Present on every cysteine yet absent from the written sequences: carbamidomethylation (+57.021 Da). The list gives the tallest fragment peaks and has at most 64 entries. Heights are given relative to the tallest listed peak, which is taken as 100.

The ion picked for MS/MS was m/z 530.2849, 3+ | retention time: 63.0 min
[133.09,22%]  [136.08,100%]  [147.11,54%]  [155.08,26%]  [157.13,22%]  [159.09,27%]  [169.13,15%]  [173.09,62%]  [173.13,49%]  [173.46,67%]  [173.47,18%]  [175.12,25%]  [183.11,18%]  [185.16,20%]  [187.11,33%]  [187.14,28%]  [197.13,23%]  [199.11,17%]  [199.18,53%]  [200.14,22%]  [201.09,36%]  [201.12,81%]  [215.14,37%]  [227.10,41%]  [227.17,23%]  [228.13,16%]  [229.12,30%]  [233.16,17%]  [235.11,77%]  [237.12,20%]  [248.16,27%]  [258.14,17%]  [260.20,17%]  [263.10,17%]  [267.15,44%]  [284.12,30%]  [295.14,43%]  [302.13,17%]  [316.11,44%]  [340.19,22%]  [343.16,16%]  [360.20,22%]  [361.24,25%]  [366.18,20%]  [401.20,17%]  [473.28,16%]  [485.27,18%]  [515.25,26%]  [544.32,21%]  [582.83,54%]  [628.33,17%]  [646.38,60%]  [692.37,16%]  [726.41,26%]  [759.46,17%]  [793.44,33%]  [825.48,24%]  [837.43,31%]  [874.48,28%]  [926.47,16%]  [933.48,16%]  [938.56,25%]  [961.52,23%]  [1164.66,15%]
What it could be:
- ATEVNISDLDAVITK | 99%
Molecular formula: C68H117N17O26
Cleavages seen: 11 of 14
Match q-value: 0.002
Measured neutral mass: 1587.833 Da
Stretches of unproven order: A1-T2, D10-V12
Peak identities: 147.11 y1 | 248.16 y2 | 361.24 y3 | 646.38 y6 | 759.46 y7 | 874.48 y8 | 961.52 y9 | 173.09 b2 | 302.13 b3 | 401.20 b4 | 515.25 b5 | 628.33 b6 | 155.08 b2-18 | 284.12 b3-18 | 343.16 int. EVN

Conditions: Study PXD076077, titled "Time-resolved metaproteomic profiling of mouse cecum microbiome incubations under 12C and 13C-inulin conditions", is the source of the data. Enzyme: trypsin. Recorded with HCD fragmentation (instrument: Orbitrap Fusion).